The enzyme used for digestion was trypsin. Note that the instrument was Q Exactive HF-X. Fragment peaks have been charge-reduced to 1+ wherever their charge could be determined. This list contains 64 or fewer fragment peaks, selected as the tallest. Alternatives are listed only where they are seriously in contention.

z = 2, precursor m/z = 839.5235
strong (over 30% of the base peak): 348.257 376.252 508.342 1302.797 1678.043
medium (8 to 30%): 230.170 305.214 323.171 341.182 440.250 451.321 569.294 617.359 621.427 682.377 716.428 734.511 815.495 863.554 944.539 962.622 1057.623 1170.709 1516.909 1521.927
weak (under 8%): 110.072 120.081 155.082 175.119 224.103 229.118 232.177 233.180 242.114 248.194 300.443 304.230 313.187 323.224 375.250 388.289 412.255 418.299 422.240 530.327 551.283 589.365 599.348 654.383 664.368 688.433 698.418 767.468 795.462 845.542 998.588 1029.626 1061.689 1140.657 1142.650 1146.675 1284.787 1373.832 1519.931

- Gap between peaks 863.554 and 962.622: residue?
  The gap amounts to 99.068; the matching residue is valine (V) at residue mass 99.068.

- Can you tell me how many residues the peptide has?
  Residue count: 11.

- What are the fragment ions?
  376.25 [b1] | 508.34 [y2] | 1302.80 [y10] | 348.26 [a1] | 1678.04 [parent] | 305.21 [intact tag] | 621.43 [y3] | 944.54 [b7] | 451.32 [y1] | 734.51 [y4] | 1057.62 [b8] | 716.43 [b5] | 863.55 [y5] | 617.36 [b4] | 815.50 [b6] | 569.29 [internal PGSVVE] | 341.18 [internal PGSV] | 962.62 [y6] | 1170.71 [b9] | 440.25 [internal PGSVV] | 242.11 [internal PGS] | 688.43 [a5] | 1284.79 [y10-H2O] | 1061.69 [y7] | 530.33 [b3] | 845.54 [y5-H2O] | 224.10 [internal PGS-H2O] | 155.08 [internal PG] | 698.42 [b5-H2O] | 1029.63 [a8] | 599.35 [b4-H2O] | 229.12 [internal VE] | 589.37 [a4]

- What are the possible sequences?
  (+304.21)-APGSVVELLGK(+304.21) [99%]